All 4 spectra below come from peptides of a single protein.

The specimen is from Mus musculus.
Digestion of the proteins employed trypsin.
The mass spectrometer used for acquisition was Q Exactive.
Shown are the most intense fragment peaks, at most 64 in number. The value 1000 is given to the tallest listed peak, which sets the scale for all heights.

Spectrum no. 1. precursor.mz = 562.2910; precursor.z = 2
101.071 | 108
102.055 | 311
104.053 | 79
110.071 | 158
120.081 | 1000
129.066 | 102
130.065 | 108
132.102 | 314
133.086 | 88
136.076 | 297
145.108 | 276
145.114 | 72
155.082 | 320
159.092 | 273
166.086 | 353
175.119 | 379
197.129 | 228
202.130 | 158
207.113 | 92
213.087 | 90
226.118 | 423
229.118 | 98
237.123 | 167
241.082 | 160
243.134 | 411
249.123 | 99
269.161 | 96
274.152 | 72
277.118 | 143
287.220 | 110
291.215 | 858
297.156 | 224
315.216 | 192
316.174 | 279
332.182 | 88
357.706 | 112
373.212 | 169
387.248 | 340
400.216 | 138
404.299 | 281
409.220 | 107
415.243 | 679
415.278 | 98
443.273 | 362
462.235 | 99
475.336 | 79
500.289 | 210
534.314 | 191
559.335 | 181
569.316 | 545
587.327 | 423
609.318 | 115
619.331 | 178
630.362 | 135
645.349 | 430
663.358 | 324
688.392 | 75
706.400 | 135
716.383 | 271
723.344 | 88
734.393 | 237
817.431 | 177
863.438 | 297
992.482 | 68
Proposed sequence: (itraq4)-GLQGSFEEL (high)
What each peak is: y1 = 132.102; b1 = 202.130; b2 = 315.216; b3 = 443.273; b5 = 587.327; b6 = 734.393; b7 = 863.438; b8 = 992.482; y2-H2O = 243.134; b5-H2O = 569.316; b6-H2O = 716.383; a2 = 287.220; a3 = 415.278; a5 = 559.335; a6 = 706.400; imm Q = 101.071; imm E = 102.055; imm F = 120.081; tag ion = 145.108

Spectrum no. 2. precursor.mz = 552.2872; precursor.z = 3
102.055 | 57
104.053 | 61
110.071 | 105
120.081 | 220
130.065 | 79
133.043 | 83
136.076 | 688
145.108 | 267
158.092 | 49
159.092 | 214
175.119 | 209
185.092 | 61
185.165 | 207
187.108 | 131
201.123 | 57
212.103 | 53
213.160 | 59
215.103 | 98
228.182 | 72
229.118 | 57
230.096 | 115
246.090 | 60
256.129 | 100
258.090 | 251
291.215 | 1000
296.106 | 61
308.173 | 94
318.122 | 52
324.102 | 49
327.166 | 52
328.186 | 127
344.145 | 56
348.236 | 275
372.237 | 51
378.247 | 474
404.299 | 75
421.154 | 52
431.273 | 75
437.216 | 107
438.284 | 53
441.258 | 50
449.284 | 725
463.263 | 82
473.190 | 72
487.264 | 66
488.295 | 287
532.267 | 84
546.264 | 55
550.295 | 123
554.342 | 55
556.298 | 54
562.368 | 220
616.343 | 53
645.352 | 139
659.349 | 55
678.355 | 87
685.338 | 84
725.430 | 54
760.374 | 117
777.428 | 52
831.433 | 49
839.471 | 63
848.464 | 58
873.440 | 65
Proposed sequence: LVDVEEMNYLASK(itraq4) (high)
What each peak is: y1 = 291.215; y2 = 378.247; y3 = 449.284; y4 = 562.368; y5 = 725.430; y6 = 839.471; b2 = 213.160; b3 = 328.186; b5 = 556.298; b6 = 685.338; y3-H2O = 431.273; a2 = 185.165; int(VD-CO) = 187.108; int(VE-CO) = 201.123; int(VD) = 215.103; int(VE) = 229.118; int(MN) = 246.090; int(DVE) = 344.145; int(DVEE) = 473.190; imm E = 102.055; imm M = 104.053; imm Y = 136.076; tag ion = 145.108

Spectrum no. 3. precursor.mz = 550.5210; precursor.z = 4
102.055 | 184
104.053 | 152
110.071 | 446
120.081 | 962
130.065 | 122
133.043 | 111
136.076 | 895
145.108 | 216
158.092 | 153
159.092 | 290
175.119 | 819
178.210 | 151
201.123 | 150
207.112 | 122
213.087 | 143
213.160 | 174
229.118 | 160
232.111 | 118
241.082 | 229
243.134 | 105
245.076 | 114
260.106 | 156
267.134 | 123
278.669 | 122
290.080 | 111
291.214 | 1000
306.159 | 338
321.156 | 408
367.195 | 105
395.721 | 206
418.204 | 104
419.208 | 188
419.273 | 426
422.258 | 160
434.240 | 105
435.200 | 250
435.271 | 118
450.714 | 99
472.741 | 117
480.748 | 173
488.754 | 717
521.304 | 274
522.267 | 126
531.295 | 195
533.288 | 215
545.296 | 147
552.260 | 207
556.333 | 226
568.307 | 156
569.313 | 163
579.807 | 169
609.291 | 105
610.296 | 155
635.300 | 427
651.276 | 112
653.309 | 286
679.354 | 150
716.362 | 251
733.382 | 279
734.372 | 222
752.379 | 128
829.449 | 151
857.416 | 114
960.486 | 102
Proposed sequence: (itraq4)-MFETVVEC(cam)VMLC(cam)HGAK(itraq4) (high)
What each peak is: y1 = 291.214; y3 = 419.273; y4 = 556.333; y4++ = 278.669; y5 = 716.362; y6 = 829.449; y7 = 960.486; y7++ = 480.748; y9++ = 610.296; b3 = 552.260; b4 = 653.309; b5 = 752.379; b4-H2O = 635.300; b5-H2O = 734.372; imm E = 102.055; imm M = 104.053; imm H = 110.071; imm F = 120.081; imm C(cam) = 133.043; tag ion = 145.108

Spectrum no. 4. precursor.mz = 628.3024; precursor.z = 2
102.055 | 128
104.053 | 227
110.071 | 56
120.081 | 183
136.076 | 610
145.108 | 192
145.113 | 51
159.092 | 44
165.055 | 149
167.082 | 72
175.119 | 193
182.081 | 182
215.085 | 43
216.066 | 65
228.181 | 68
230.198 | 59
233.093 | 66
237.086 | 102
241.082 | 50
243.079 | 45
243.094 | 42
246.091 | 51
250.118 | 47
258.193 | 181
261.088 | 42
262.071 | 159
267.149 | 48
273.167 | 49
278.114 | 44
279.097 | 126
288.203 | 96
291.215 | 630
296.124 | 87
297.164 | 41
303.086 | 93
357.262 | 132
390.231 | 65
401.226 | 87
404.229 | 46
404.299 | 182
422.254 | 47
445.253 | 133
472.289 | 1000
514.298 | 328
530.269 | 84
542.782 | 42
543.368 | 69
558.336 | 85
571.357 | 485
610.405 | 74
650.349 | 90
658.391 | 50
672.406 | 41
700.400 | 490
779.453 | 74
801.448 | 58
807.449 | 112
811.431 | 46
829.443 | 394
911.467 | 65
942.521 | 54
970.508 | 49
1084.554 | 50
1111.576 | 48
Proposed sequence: (itraq4)-LVDVEEMNY (high)
What each peak is: y1 = 182.081; y2 = 296.124; b1 = 258.193; b2 = 357.262; b3 = 472.289; b4 = 571.357; b5 = 700.400; b6 = 829.443; y2-H2O = 278.114; y2-NH3 = 279.097; b6-H2O = 811.431; a1 = 230.198; a5 = 672.406; a6 = 801.448; int(EM-H2O) = 243.079; int(MN) = 246.091; int(EM) = 261.088; imm E = 102.055; imm M = 104.053; imm Y = 136.076; tag ion = 145.108

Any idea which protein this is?
Long-chain-fatty-acid--CoA ligase 1 (Acsl1, P41216).

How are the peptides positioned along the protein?
MFETVVECVMLCHGAK (326-341), LVDVEEMNY (492-500), LVDVEEMNYLASK (492-504), GLQGSFEEL (617-625).

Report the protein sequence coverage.
5%, that is 38 of 699 residues.